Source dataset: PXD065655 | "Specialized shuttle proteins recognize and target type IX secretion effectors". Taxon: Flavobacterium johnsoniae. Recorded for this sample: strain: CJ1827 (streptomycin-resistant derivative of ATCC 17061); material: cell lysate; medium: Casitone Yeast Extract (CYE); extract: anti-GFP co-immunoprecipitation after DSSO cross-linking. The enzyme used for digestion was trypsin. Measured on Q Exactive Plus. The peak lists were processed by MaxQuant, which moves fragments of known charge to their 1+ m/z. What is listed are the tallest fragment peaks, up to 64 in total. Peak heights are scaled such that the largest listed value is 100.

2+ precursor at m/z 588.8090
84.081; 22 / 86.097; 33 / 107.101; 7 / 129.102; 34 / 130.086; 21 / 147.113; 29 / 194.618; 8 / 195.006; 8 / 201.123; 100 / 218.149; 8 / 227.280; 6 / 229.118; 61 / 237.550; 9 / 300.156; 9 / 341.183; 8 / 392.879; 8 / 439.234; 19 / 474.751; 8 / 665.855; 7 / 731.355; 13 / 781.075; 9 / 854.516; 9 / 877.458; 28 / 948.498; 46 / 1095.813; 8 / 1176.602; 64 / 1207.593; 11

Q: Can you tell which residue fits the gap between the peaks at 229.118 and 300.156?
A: Subtraction gives 71.038, which matches the residue mass of alanine (A) (71.037).

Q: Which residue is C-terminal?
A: Lysine, symbol K.

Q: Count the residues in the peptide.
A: It has 11 residues.

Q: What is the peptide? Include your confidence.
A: DLASTKDDLAK (confidence 99%)

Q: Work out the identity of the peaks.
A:
147.113,y1
218.149,y2
877.458,y8
439.234,y8^2
948.498,y9
474.751,y9^2
229.118,b2
300.156,b3
731.355,b7
129.102,y1-H2O
130.086,y1-NH3
201.123,a2
1176.602,prec
84.081,K-NH3 immonium
86.097,L/I immonium

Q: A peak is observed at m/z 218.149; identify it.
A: The ion y2 gives the peak at m/z 218.149; it corresponds to the last 2 residues (AK), charge 1+.

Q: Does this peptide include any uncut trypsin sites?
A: 1 left uncut: after K6.